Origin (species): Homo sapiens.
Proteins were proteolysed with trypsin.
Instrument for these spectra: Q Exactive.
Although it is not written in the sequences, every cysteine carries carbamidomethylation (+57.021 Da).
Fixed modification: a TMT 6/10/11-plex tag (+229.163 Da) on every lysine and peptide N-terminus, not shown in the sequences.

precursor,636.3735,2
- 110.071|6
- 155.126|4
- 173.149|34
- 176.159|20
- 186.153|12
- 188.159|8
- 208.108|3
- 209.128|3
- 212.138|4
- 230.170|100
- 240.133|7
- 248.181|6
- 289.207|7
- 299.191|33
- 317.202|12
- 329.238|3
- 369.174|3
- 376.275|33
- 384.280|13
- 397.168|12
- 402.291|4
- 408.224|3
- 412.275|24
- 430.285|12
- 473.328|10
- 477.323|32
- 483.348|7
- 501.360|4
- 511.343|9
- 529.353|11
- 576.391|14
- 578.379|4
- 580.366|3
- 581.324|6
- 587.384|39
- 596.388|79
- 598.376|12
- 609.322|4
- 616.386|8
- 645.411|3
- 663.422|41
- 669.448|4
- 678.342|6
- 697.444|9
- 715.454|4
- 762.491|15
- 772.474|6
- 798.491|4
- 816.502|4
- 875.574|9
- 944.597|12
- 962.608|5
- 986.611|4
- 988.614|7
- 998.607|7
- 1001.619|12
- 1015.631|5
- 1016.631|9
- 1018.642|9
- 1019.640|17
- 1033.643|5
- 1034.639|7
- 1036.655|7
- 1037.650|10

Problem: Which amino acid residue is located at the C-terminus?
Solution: Lysine (K).

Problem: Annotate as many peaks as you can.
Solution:
| m/z | ion |
|---|---|
| 376.275 | y1 +K |
| 477.323 | y2 +T |
| 576.391 | y3 +V |
| 663.422 | y4 +S |
| 762.491 | y5 +V |
| 875.574 | y6 +L |
| 397.168 | b1 +S[Phospho] |
| 609.322 | b3 +LV |
| 645.411 | y4-H2O |
| 412.275 | b2-H3PO4 |
| 511.343 | b3-H3PO4 |
| 598.376 | b4-H3PO4 |
| 678.342 | b4-H2O |
| 697.444 | b5-H3PO4 |
| 798.491 | b6-H3PO4 |
| 369.174 | a1 |
| 581.324 | a3 |
| 587.384 | prec-H3PO4^2 |
| 230.170 | whole tag |

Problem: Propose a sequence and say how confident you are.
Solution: S[Phospho]LVSVTK - 99%

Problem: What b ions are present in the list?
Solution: b1 and b3.

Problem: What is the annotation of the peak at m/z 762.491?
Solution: The peak at m/z 762.491 is assigned to y5, which represents the last 5 residues (VSVTK), charge 1+.